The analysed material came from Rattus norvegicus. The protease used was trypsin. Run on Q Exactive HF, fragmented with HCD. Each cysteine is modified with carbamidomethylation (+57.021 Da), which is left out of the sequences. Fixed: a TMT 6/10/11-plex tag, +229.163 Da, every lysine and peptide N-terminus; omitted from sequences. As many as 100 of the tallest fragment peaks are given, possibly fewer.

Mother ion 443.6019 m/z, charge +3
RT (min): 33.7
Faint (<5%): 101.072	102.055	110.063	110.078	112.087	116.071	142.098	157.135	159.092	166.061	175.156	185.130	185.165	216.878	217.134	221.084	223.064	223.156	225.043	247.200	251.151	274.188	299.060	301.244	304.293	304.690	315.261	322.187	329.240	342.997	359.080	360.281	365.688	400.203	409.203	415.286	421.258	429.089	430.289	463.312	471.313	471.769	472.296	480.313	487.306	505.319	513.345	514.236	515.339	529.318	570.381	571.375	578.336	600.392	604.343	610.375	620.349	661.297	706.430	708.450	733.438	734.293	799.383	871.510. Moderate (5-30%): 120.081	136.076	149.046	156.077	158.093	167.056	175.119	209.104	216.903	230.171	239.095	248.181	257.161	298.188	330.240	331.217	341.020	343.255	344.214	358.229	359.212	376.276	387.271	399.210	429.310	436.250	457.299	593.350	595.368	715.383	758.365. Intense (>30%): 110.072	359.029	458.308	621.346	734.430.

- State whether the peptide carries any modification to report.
  No modifications to list.

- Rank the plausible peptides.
  EVYLHAIVR
Probability: 0.99

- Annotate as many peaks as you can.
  {"102.055": "imm. E", "110.072": "imm. H", "112.087": "imm. R-NH3", "136.076": "imm. Y", "157.135": "int. AI-CO", "158.093": "y1-NH3", "175.119": "y1", "185.130": "int. AI", "209.104": "int. HA", "223.156": "int. LH-CO", "230.171": "whole tag", "251.151": "int. LH", "257.161": "y2-NH3", "274.188": "y2", "298.188": "y5++", "322.187": "int. LHA", "331.217": "a1", "359.212": "b1", "387.271": "y3", "421.258": "int. HAIV", "430.289": "a2", "436.250": "b5++", "458.308": "y4", "471.769": "b6++", "578.336": "y5-NH3", "593.350": "a3", "595.368": "y5", "621.346": "b3", "706.430": "a4", "708.450": "y6", "734.430": "b4", "871.510": "y7"}